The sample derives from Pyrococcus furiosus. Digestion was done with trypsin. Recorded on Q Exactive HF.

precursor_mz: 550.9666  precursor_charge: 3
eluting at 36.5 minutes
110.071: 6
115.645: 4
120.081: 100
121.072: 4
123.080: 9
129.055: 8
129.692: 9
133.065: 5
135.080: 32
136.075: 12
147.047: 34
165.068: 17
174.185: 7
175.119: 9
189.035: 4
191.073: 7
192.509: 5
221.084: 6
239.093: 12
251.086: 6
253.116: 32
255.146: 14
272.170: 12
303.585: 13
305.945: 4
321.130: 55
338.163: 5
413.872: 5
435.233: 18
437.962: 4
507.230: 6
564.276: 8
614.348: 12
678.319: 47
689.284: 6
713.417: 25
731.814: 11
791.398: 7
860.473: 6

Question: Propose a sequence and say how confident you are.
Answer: {"KLEVGSVFINEYPR": "secure"}

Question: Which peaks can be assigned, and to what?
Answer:
m/z 120.081: Imm-F
m/z 136.075: Imm-Y
m/z 175.119: y1
m/z 255.146: y2-NH3
m/z 272.170: y2
m/z 435.233: y3
m/z 564.276: y4
m/z 614.348: b6
m/z 678.319: y5
m/z 713.417: b7
m/z 791.398: y6

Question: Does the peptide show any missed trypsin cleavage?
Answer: 1 in total, after K1.